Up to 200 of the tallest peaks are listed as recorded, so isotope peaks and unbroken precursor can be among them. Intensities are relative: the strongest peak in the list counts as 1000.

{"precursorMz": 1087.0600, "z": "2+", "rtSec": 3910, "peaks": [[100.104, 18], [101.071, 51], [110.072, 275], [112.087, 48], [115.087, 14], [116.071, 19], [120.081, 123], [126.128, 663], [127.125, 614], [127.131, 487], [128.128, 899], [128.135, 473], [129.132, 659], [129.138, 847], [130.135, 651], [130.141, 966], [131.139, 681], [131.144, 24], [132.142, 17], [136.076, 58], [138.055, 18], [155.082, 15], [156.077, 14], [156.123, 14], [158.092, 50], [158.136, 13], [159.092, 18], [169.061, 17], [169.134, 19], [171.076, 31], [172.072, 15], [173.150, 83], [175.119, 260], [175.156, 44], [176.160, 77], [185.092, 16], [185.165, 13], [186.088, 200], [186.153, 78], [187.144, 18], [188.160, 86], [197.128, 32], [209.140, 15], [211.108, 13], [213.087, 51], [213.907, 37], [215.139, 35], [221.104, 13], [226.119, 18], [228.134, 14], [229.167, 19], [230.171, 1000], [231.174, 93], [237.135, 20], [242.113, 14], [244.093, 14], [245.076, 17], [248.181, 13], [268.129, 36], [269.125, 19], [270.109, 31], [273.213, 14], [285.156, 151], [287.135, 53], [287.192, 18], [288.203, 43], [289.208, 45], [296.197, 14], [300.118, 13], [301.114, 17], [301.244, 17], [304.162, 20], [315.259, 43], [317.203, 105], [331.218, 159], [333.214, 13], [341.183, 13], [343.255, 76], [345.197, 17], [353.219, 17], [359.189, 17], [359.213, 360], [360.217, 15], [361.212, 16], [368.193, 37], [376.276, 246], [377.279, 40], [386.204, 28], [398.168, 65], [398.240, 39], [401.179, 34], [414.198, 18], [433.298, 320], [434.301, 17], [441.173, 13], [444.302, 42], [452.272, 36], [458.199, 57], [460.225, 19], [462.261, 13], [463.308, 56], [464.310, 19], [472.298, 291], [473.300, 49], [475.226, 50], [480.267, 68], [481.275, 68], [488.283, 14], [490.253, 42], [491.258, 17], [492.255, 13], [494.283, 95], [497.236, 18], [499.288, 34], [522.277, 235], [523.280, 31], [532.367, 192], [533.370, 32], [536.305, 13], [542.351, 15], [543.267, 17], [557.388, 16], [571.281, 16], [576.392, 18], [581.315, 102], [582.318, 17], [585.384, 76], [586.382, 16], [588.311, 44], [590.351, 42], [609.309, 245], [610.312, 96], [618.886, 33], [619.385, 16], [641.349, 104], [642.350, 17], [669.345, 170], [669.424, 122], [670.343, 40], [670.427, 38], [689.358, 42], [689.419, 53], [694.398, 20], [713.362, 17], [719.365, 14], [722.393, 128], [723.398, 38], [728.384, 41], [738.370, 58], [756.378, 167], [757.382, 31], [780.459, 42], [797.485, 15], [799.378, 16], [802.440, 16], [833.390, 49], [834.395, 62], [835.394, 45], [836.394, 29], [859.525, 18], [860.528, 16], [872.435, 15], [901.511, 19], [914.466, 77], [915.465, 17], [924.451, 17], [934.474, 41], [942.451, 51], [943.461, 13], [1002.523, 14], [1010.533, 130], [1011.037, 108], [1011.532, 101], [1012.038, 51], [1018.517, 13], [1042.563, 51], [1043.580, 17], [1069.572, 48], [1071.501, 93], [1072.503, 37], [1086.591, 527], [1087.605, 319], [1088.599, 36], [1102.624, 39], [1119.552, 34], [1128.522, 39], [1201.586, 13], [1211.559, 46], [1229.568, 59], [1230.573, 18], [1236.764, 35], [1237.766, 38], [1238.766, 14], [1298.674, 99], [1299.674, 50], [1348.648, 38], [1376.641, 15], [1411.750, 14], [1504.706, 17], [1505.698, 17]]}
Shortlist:
1. [TMT6plex]-EYFSWEGTFQHVGK[TMT6plex] (confidence 0.99)
Error: +0.4 ppm
Source protein: Elongation factor 1-gamma (Eef1g, Q9D8N0)
Location: 415-428
Organism: Mus musculus
Labelled peaks:
376.276 → y1
433.298 → y2
532.367 → y3
669.424 → y4
797.485 → y5
1102.624 → y8
359.213 → b1
522.277 → b2
669.345 → b3
756.378 → b4
942.451 → b5
1071.501 → b6
1128.522 → b7
1229.568 → b8
1376.641 → b9
1504.706 → b10
780.459 → y5-NH3
738.370 → b4-H2O
924.451 → b5-H2O
1211.559 → b8-H2O
331.218 → a1
494.283 → a2
641.349 → a3
728.384 → a4
914.466 → a5
1348.648 → a9
101.071 → immonium Q
110.072 → immonium H
120.081 → immonium F
136.076 → immonium Y
159.092 → immonium W
230.171 → intact tag
126.128 → tag reporter
127.125 → tag reporter
127.131 → tag reporter
128.128 → tag reporter
128.135 → tag reporter
129.132 → tag reporter
129.138 → tag reporter
130.135 → tag reporter
130.141 → tag reporter
131.139 → tag reporter
131.144 → tag reporter
132.142 → tag reporter isotope
231.174 → intact tag isotope
360.217 → b1 isotope
377.279 → y1 isotope
434.301 → y2 isotope
523.280 → b2 isotope
533.370 → y3 isotope
642.350 → a3 isotope
670.343 → b3 isotope
670.427 → y4 isotope
757.382 → b4 isotope
915.465 → a5 isotope
943.461 → b5 isotope
1072.503 → b6 isotope
1230.573 → b8 isotope
1505.698 → b10 isotope

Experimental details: In terms of species, the sample is from Mus musculus. Conditions of this sample: material: skeletal muscle. Peptides were generated by digestion with trypsin. Instrument of acquisition: Q Exactive HF.